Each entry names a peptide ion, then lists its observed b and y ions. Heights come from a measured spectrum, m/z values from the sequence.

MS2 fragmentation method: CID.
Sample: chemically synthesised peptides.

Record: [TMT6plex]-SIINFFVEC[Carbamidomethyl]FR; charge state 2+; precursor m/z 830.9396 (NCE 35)
317.202: 268 "b1"
322.187: 49 "y2"
429.202: 61 "y6(2+)"
430.286: 548 "b2"
482.218: 695 "y3"
543.370: 560 "b3"
559.758: 207 "y8(2+)"
611.261: 85 "y4"
616.300: 146 "y9(2+)"
657.413: 670 "b4"
672.842: 85 "y10(2+)"
710.329: 451 "y5"
804.482: 999 "b5"
857.397: 305 "y6"
951.550: 585 "b6"
1004.466: 378 "y7"
1050.619: 548 "b7"
1118.509: 707 "y8"
1179.661: 621 "b8"
1231.593: 487 "y9"
1339.692: 195 "b9"
1344.677: 414 "y10"
1486.760: 85 "b10"

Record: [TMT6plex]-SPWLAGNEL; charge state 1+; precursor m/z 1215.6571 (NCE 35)
414.255: 10 "b2"
503.246: 20 "y5"
600.334: 420 "b3"
616.330: 60 "y6"
713.418: 759 "b4"
784.456: 789 "b5"
802.409: 20 "y7"
841.477: 240 "b6"
899.462: 699 "y8"
955.520: 490 "b7"
1084.562: 999 "b8"

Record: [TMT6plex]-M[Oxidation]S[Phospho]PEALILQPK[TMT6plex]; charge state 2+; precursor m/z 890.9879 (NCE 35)
376.276: 100 "y1"
377.206: 50 "b1"
473.328: 779 "y2"
544.204: 130 "b2"
601.387: 130 "y3"
702.889: 30 "y10(2+)"
714.471: 220 "y4"
770.299: 80 "b4"
827.555: 240 "y5"
940.639: 120 "y6"
954.421: 120 "b6"
1011.676: 130 "y7"
1067.505: 170 "b7"
1140.719: 10 "y8"
1180.589: 160 "b8"
1237.772: 999 "y9"
1308.647: 330 "b9"
1404.770: 20 "y10"
1405.700: 20 "b10"

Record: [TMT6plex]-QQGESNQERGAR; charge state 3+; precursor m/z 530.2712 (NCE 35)
175.119: 48 "y1"
230.143: 210 "y4(2+)"
246.156: 16 "y2"
294.664: 16 "y5(2+)"
303.178: 97 "y3"
358.229: 145 "b1"
415.715: 64 "y7(2+)"
459.279: 999 "y4"
486.287: 161 "b2"
523.752: 81 "y9(2+)"
543.309: 64 "b3"
552.263: 64 "y10(2+)"
588.321: 16 "y5"
616.292: 81 "y11(2+)"
643.818: 81 "b9(2+)"
672.351: 628 "b4"
707.847: 242 "b11(2+)"
716.380: 532 "y6"
759.383: 32 "b5"
873.426: 32 "b6"
1130.528: 64 "b8"

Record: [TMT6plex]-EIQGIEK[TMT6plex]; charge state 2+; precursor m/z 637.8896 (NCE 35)
359.213: 999 "b1"
376.276: 669 "y1"
458.787: 10 "y6(2+)"
472.297: 619 "b2"
505.318: 539 "y2"
600.355: 789 "b3"
618.402: 230 "y3"
657.377: 320 "b4"
675.424: 999 "y4"
770.461: 440 "b5"
803.482: 579 "y5"
899.504: 549 "b6"
916.567: 869 "y6"